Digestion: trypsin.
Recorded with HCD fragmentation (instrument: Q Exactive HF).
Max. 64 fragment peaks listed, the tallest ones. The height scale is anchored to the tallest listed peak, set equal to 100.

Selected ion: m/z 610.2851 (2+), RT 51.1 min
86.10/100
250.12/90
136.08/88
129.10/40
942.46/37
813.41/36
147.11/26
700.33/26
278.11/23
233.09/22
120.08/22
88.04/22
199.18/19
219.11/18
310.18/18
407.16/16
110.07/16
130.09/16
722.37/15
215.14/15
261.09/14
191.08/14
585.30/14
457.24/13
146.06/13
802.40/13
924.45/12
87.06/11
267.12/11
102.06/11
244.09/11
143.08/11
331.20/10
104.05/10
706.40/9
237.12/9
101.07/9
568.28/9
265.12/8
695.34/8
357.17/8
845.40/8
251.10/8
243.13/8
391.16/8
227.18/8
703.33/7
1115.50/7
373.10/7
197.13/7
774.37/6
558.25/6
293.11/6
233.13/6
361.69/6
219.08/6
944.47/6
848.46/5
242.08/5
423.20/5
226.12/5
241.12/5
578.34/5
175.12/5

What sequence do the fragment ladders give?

Precursor: m/z 610.2851; charge: 2+; neutral mass: 1218.556 Da.

Start at 19.018 (water plus a proton) and follow the y series from the C-terminus:
y1 147.11: +128.09 = K
y2 310.18: +163.07 = Y
y3 457.24: +147.06 = F
y4 585.30: +128.06 = Q
y5 700.33: +115.03 = D
y6 813.41: +113.08 = L/I
y7 942.46: +129.05 = E
From the last y ion up to MH+: 277.10 = a gap (could be N + Y, in either order)

b series from the N-terminal end, starting value H+ (1.007):
b2 278.11: +277.10 = a gap (could be N + Y, in either order)
b3 407.16: +129.05 = E

What the steps support is {277.10}ELDQFYK; they leave the rest open. Each L may be isoleucine.

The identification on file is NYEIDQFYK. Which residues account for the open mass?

277.10 Da is NY, whose residues add up to 277.106.
Total: 1218.556 Da calculated, 1218.556 Da from the precursor.

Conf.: 99%
Peak annotations: imm L/I = 86.10, a1 = 87.06, imm D = 88.04, imm Q = 101.07, imm E = 102.06, imm F = 120.08, y1-H2O = 129.10, y1-NH3 = 130.09, imm Y = 136.08, y1 = 147.11, internal EI-CO = 215.14, internal EI = 243.13, internal DQ = 244.09, a2 = 250.12, b2-NH3 = 261.09, internal YE-CO = 265.12, b2 = 278.11, internal YE = 293.11, y2 = 310.18, internal DQF = 391.16, b3 = 407.16, y3 = 457.24, y4-NH3 = 568.28, y4 = 585.30, y5 = 700.33, y6 = 813.41, y7-H2O = 924.45, y7 = 942.46